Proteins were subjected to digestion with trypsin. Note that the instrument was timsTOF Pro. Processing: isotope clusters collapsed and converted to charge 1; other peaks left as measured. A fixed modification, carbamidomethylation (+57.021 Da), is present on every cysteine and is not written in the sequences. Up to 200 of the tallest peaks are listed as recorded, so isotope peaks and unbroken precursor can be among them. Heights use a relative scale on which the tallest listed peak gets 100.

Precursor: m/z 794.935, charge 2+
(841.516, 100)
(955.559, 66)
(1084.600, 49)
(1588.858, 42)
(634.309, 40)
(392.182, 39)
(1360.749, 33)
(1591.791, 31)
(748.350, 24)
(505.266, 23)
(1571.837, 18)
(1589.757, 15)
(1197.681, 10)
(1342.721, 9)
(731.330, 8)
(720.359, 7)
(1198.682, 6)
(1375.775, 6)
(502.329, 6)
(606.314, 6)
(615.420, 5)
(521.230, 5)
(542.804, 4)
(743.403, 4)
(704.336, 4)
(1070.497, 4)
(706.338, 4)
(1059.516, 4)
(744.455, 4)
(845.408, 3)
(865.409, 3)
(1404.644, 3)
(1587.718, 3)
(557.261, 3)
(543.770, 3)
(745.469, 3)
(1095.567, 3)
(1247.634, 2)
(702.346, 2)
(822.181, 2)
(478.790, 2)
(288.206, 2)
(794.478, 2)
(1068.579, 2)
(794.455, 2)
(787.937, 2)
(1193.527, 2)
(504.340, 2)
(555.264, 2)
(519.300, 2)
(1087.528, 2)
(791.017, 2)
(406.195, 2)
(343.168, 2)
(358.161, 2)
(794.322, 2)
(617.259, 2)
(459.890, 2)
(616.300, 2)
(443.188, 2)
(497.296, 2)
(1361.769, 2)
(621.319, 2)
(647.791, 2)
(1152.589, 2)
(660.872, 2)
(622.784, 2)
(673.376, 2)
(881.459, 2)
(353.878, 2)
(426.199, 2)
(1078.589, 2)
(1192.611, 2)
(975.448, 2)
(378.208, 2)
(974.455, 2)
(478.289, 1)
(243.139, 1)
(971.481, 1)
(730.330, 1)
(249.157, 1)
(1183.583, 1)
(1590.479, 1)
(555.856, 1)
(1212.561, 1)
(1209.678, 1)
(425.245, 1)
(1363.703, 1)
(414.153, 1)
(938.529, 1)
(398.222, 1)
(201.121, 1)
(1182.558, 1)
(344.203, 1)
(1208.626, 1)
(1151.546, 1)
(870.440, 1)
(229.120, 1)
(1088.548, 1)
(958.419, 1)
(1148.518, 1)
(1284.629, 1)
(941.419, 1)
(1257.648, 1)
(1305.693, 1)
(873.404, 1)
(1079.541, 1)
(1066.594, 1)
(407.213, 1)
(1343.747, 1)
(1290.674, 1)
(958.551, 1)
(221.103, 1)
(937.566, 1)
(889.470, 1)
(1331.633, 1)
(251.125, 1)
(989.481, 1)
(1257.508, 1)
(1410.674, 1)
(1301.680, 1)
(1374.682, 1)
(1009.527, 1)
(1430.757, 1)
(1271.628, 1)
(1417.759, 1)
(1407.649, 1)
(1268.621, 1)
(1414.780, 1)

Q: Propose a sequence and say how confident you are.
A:
1. DLYLENPEIK[hydroxyisobutyryl]IR, probability 90%

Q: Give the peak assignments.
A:
m/z 201.12: a2
m/z 229.12: b2
m/z 288.21: y2
m/z 392.18: b3
m/z 406.20: internal YLE
m/z 478.29: y7²⁺
m/z 502.33: y3
m/z 505.27: b4
m/z 542.80: y8²⁺
m/z 606.31: a5
m/z 615.42: y4
m/z 616.30: b5-H2O
m/z 634.31: b5
m/z 720.36: a6
m/z 730.33: b6-H2O
m/z 731.33: b6-NH3
m/z 744.46: y5
m/z 748.35: b6
m/z 841.52: y6
m/z 845.41: b7
m/z 937.57: y7-H2O
m/z 938.53: y7-NH3
m/z 955.56: y7
m/z 974.46: b8
m/z 1066.59: y8-H2O
m/z 1070.50: b9-NH3
m/z 1084.60: y8
m/z 1087.53: b9
m/z 1197.68: y9
m/z 1198.68: y9 isotope
m/z 1284.63: b10-NH3
m/z 1301.68: b10
m/z 1342.72: y10-H2O
m/z 1343.75: y10-NH3
m/z 1360.75: y10
m/z 1588.86: prec

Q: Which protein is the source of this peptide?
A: Protein-glutamine gamma-glutamyltransferase 2 (Tgm2, P21981), residues 580 to 591.

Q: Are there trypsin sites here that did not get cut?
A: Zero missed sites.

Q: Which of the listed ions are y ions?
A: y2, y3, y4, y5, y6, y7, y8, y9 and y10.